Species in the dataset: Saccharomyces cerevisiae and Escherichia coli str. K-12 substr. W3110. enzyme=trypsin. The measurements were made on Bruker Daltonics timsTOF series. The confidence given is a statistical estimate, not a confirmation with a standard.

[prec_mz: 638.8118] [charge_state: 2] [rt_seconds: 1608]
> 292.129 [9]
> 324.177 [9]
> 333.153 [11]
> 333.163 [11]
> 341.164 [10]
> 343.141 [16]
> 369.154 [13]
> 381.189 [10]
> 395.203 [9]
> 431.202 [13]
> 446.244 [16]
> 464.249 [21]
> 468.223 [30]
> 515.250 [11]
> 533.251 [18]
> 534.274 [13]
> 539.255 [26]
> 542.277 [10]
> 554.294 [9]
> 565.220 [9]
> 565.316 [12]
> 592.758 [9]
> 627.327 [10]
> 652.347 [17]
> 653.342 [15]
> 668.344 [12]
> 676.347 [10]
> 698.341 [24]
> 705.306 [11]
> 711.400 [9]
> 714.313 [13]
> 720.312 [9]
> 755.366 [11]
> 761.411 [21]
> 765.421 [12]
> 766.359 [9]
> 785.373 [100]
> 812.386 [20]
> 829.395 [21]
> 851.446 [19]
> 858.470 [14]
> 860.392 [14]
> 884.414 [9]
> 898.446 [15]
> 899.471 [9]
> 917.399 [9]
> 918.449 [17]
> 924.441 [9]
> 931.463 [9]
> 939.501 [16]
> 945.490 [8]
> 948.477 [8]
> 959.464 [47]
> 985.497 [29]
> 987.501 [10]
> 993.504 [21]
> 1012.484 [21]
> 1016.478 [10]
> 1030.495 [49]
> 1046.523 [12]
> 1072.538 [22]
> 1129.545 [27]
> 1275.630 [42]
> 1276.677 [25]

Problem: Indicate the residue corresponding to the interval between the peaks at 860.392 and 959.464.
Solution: Observed 99.072, residue mass 99.068, matched to valine (V).

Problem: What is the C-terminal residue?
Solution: D, aspartate.

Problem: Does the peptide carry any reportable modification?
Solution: No modification to report.

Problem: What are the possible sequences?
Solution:
- FGSSISGSHVAID	firm

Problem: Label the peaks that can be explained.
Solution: {"292.129": "b3", "369.154": "int. SGSH", "381.189": "int. GSHV", "395.203": "int. SHVA", "554.294": "y5", "698.341": "y7", "785.373": "y8", "860.392": "b9", "898.446": "y9", "931.463": "a10", "959.464": "b10", "985.497": "y10", "1012.484": "b11-H2O", "1030.495": "b11", "1072.538": "y11", "1129.545": "y12"}